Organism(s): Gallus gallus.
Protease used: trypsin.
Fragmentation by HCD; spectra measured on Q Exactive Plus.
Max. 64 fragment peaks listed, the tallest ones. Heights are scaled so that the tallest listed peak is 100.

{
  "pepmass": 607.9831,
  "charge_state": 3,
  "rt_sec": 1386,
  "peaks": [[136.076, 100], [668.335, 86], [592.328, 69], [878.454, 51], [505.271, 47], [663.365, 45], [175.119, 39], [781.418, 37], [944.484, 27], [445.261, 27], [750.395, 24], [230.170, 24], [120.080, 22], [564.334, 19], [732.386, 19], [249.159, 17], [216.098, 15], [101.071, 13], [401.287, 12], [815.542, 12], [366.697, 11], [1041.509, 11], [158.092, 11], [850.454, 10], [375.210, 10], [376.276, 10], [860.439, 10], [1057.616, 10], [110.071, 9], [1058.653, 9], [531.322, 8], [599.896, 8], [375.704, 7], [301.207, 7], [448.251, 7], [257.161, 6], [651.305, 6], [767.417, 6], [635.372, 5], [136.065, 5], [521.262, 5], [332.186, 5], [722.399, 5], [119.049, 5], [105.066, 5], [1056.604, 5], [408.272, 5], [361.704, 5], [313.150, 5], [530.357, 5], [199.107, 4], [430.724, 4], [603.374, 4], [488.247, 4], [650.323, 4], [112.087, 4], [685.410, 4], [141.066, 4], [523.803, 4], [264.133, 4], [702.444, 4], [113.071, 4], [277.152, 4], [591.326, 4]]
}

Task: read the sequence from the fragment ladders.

A precursor at m/z 607.9831 with charge 3+ means a neutral mass of 1820.927 Da.

y-ion series, C-terminus onward, starting at 19.018 (water plus a proton):
y1 175.119: +156.101 = R
y? 448.251: +273.132 = perhaps C(+57.02) + L/I (order unknown)
y? 505.271: +57.020 = G
y? 668.335: +163.064 = Y
y? 781.418: +113.083 = L/I
y? 944.484: +163.066 = Y
Final y -> MH+: 877.45 = unidentified residues

b series, reading in from the N-terminus, initial value a proton (1.007):
b1 301.207: +300.200 = A with the terminal +229.16
b3 445.261: +144.054 = perhaps G + S (order unknown)
b4 592.328: +147.067 = F
b5 663.365: +71.037 = A
b6 750.395: +87.030 = S
b7 878.454: +128.059 = Q
b8 1041.509: +163.055 = Y

The steps fix (tmt)-A(144.054 Da)FASQYLYG(273.132 Da)R, where a mass stands for residues that they leave open. L is written for L/I.

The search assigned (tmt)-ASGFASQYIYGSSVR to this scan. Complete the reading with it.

- SG: calculated 144.053, observed 144.054
- SSV: calculated 273.132, observed 273.132
Whole peptide: calculated 1820.926 Da, measured 1820.927.

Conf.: very high, 99%
Marked peaks:
m/z 101.071: imm(Q)
m/z 112.087: imm(R-17)
m/z 120.080: imm(F)
m/z 136.076: imm(Y)
m/z 158.092: y1-17
m/z 175.119: y1
m/z 216.098: int(SQ)
m/z 230.170: whole tag
m/z 249.159: int(YI-28)
m/z 257.161: y2-17
m/z 277.152: int(YI)
m/z 301.207: b1
m/z 445.261: b3
m/z 448.251: y4
m/z 488.247: y5-17
m/z 505.271: y5
m/z 564.334: a4
m/z 592.328: b4
m/z 635.372: a5
m/z 650.323: y6-18
m/z 651.305: y6-17
m/z 663.365: b5
m/z 668.335: y6
m/z 722.399: a6
m/z 732.386: b6-18
m/z 750.395: b6
m/z 781.418: y7
m/z 860.439: b7-18
m/z 878.454: b7
m/z 944.484: y8
m/z 1041.509: b8